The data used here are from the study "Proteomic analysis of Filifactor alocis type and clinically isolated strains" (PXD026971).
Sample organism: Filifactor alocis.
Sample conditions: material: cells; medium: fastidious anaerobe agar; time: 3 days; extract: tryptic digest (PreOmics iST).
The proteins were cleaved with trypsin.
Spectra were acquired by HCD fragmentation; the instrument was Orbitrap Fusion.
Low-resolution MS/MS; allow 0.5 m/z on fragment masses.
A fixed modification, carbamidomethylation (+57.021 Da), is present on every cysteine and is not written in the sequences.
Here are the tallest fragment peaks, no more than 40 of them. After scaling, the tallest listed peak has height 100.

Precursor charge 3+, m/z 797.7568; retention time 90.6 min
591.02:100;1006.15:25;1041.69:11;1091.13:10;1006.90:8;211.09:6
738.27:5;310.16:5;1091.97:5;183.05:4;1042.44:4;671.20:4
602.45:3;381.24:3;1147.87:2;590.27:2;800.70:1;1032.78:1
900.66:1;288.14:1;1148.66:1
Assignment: PLVAPNAENEELLRAVEEEIR
How sure: strong, 90%
Formula: C103H171N29O36
Precursor mass error: +1.8 ppm
Intensity explained: 34%
Protein: Glutaconyl-CoA decarboxylase subunit alpha (gcdA, D6GTN3)
Protein positions: 19-39
Taxon: Filifactor alocis
Peak annotations: 1006.15 (y17++); 1041.69 (y18++); 1091.13 (y19++); 211.09 (b2); 310.16 (b3); 183.05 (a2); 671.20 (y17+++); 381.24 (b4); 288.14 (y2)